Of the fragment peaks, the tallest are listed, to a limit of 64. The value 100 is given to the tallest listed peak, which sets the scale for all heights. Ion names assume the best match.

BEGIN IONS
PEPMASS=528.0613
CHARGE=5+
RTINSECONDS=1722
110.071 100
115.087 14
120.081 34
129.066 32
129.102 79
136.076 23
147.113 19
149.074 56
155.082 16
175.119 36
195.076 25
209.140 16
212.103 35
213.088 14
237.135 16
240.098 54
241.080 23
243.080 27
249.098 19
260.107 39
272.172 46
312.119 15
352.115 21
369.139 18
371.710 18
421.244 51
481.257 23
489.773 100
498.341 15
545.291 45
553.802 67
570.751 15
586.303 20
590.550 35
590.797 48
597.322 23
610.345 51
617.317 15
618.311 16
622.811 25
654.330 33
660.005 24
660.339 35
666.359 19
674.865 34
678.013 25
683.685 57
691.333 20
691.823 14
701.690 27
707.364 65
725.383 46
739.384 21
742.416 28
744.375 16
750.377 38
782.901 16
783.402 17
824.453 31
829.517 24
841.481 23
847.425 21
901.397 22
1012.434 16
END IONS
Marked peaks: 175.119 is y1, 272.172 is y2, 742.416 is y5, 371.710 is y5^2, 841.481 is y6, 421.244 is y6^2, 489.773 is y7^2, 553.802 is y8^2, 610.345 is y9^2, 674.865 is y10^2, 739.384 is y11^2, 782.901 is y12^2, 847.425 is y13^2, 617.317 is y14^3, 660.005 is y15^3, 683.685 is y16^3, 707.364 is y17^3, 750.377 is y18^3, 260.107 is b2, 597.322 is y4-17, 725.383 is y5-17, 824.453 is y6-17, 481.257 is y7-17^2, 545.291 is y8-17^2, 666.359 is y10-17^2, 243.080 is b2-17, 209.140 is int HV-28, 237.135 is int HV, 110.071 is immonium H, 660.339 is y15^3+i, 783.402 is y12^2+i
Assignment: MQQEAAQRESEELQHVQWRPR (0.99)
Mods: none | Precursor mass error: +1.0 ppm | Explained intensity: 57% | Observed mass: 2635.270 Da | Residues whose order the peaks leave open: M1-Q2, Q17-R19

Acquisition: Fragmentation type: HCD. Material: synthetic peptides.